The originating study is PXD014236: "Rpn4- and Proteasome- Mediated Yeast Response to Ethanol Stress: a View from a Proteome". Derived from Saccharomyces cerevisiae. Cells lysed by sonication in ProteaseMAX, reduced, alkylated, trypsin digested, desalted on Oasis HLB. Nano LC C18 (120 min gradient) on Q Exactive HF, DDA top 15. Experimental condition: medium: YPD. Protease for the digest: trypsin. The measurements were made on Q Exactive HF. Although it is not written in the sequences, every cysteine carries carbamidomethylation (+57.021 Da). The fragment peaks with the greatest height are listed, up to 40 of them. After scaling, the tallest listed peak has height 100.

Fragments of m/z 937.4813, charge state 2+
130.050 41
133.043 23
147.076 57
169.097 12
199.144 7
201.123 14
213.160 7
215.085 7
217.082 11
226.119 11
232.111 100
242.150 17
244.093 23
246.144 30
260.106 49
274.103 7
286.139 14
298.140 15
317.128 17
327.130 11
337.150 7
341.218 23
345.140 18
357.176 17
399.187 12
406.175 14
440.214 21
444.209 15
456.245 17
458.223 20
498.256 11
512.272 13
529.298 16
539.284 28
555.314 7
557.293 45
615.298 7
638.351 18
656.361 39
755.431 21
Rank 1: VTDGALVVVDTIEGVCVQ, probability 0.90
Theoretical neutral mass: 1872.9503 Da | Mass error: -1.2 ppm | Bond coverage: 8 of 17 | Specificity: one end was not made by the enzyme
Assignments:
y1: 147.076
y2: 246.144
y3: 406.175
b2: 201.123
b5: 444.209
b6: 557.293
b7: 656.361
b8: 755.431
y1-NH3: 130.050
b3-H2O: 298.140
b6-H2O: 539.284
b7-H2O: 638.351
a6: 529.298
int(GAL): 242.150
int(DGA): 244.093
int(TDG): 274.103
int(EGV): 286.139
int(GVC): 317.128
int(GALV): 341.218
int(TDGA): 345.140
int(DGAL): 357.176
immonium C(cam): 133.043